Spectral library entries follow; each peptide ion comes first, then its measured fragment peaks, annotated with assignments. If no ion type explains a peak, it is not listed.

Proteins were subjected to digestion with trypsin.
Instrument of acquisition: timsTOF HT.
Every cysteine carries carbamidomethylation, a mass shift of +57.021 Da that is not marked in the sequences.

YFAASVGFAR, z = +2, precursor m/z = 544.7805
283.145 19 a2
311.139 4 b2
450.246 9 y4
540.244 2 b5
549.319 3 y5
636.346 25 y6
689.368 3 y7-H2O
707.383 37 y7
778.420 100 y8
925.495 4 y9
Confidence in the match: 99%

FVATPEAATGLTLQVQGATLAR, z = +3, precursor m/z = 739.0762
247.144 7 b2
408.240 14 y8²⁺
419.225 20 b4
460.283 13 y4
528.816 12 y10²⁺
588.347 40 y6
714.916 8 y14²⁺
716.367 9 b7
716.410 100 y7
787.396 9 b8
815.470 41 y8
899.013 14 y18²⁺
943.531 43 y9
945.473 12 b10
1141.604 9 b12-H2O
1254.675 54 b13-H2O
1499.812 17 b15
1779.991 13 y18-NH3
1796.984 33 y18
1969.088 20 y20
Confidence in the match: 99%

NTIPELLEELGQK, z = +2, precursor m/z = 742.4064
301.185 2 a3
311.172 8 b3-H2O
329.184 6 b3
445.276 2 y4
668.362 6 b6
929.532 5 y8
1155.626 100 y10
1192.601 3 b11-NH3
1268.711 19 y11
1483.808 21 parent
Confidence in the match: 99%

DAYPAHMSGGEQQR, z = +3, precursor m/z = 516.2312
306.156 2 int(PAH)
399.855 2 y11³⁺
400.190 2 y11³⁺ 13C
510.229 1 parent-H2O³⁺
674.319 8 y6
744.326 2 y7-NH3
761.355 10 y7
892.394 8 y8
1100.491 9 y10
1179.534 6 y11-H2O
1197.545 100 y11
1360.607 50 y12
1431.648 6 y13
1546.675 5 parent
Confidence in the match: 99%

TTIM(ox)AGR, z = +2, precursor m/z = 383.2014
203.105 2 b2
282.150 3 y5²⁺
298.180 4 b3-H2O
303.178 19 y3
374.197 2 parent-H2O²⁺
386.215 35 y4-CH4SO
450.213 90 y4
499.297 57 y5-CH4SO
563.297 100 y5
600.344 15 y6-CH4SO
646.328 5 y6-H2O
664.344 27 y6
Confidence in the match: 99%